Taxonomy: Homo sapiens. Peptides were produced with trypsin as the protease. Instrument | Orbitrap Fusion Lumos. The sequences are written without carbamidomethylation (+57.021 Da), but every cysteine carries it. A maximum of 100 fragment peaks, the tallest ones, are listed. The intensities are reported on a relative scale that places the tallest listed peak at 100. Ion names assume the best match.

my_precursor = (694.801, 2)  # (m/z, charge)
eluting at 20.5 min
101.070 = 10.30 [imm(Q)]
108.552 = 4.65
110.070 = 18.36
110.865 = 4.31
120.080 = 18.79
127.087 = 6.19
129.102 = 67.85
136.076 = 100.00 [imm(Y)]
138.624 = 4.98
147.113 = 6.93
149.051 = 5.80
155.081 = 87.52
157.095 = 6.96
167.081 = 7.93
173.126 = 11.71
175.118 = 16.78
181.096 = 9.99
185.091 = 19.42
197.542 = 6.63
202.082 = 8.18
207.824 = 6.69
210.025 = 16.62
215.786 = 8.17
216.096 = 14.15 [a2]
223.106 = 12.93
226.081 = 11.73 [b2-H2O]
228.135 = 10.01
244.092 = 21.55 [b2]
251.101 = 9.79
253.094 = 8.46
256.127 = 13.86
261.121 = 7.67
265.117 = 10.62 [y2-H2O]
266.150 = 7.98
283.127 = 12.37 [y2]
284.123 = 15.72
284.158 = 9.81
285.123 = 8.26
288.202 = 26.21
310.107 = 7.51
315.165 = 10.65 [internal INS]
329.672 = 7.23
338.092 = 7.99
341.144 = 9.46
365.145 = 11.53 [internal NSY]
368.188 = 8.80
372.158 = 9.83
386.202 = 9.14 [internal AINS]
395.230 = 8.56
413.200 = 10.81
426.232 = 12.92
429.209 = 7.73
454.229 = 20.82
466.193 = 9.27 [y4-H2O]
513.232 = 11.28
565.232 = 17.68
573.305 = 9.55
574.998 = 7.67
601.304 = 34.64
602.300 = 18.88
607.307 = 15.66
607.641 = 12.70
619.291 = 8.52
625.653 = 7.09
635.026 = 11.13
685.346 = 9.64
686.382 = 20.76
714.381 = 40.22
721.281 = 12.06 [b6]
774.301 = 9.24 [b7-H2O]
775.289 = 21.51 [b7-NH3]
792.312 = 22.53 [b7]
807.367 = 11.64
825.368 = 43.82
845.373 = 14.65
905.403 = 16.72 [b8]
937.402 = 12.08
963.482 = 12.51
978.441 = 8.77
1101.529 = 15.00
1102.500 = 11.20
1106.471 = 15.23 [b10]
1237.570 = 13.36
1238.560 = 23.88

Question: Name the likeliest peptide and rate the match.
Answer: NEQDAYAINSYT
Match confidence: 0.99